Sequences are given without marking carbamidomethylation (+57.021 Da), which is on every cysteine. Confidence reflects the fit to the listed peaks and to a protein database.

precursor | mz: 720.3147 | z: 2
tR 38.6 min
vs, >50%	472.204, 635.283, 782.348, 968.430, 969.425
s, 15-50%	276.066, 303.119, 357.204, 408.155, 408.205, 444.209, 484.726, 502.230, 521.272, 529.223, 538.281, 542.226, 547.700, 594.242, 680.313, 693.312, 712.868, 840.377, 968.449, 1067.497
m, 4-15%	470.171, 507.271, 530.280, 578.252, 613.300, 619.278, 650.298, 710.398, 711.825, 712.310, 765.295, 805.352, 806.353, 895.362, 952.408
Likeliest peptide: DGEAVWFGCDVGK 90%
Chemical formula: C63H90N16O21S | Mass error: -2.7 ppm | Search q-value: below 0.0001 | Order not shown by the fragments: D1-A4, G8-K13
Ion assignments:
mz,ion
635.28,y6
782.35,y7
968.43,y8
1067.50,y9
472.20,b5
805.35,b7
444.21,a5
969.43,y8 13C

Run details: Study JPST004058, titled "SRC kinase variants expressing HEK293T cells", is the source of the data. Organism of origin: Homo sapiens. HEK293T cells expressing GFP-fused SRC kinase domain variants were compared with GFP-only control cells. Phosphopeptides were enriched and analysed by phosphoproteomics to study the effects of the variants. Recorded for this sample: strain: HEK293T; material: cell lysate; extract: TiO2 phosphopeptide enrichment; genotype: GFP only (control). Enzyme used for proteolysis: trypsin.